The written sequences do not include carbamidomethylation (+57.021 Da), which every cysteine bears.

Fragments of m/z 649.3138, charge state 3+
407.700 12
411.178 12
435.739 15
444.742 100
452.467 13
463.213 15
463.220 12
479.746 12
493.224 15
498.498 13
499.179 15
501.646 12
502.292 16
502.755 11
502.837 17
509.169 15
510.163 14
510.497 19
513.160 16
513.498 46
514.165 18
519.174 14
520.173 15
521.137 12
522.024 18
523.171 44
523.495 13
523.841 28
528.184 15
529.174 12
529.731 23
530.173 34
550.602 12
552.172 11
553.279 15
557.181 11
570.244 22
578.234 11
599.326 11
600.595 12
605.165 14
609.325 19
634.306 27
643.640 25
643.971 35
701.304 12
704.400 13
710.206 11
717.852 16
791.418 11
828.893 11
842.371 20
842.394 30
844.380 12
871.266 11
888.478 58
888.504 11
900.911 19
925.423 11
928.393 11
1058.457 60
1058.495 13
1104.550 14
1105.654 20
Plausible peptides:
1. NSGAEAAQLSERTAQEQR | 60%
2. something else | 40%
Peak identities: 435.739: y7-H2O^2; 444.742: y7^2; 609.325: y10^2; 643.640: precursor-NH3^3; 643.971: precursor-NH3^3 iso1; 842.394: b9; 888.478: y7; 1058.495: b11; 1104.550: y9

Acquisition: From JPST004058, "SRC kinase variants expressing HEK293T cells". Sample species: Homo sapiens. The sample: strain: HEK293T; material: cell lysate; extract: TiO2 phosphopeptide enrichment. Digested with trypsin.